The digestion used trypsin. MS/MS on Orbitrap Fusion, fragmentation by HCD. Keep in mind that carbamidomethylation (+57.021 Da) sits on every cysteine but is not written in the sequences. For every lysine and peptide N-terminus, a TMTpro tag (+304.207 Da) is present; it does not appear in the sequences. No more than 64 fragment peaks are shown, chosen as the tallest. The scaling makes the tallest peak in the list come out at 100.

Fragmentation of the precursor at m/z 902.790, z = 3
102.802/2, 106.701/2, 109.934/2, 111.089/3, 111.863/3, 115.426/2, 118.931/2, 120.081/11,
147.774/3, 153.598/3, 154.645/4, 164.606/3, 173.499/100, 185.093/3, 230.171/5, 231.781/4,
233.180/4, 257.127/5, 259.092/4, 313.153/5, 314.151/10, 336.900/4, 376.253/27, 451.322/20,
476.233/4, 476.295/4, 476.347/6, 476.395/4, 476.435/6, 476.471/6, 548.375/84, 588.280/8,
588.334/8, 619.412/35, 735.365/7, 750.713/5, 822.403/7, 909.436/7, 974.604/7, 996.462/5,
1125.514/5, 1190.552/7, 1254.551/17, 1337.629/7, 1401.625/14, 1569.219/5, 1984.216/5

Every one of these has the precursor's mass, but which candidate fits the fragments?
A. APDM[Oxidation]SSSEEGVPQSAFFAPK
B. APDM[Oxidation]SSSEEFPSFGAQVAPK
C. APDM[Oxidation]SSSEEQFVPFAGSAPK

Answer B: APDM[Oxidation]SSSEEFPSFGAQVAPK. Looking at matched b and y ions, we get 11 for A, 13 for B and 11 for C.

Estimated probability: 0.99
Ions assigned:
120.08 → Imm-F
185.09 → int PS
257.13 → int GAQ
259.09 → int EE
376.25 → b1
451.32 → y1
548.38 → y2
588.28 → int PSFGAQ
588.33 → b3
619.41 → y3
735.37 → b4
822.40 → b5
909.44 → b6
974.60 → y7
996.46 → b7
1125.51 → b8
1190.55 → b9-CH4SO
1254.55 → b9
1337.63 → b10-CH4SO
1401.63 → b10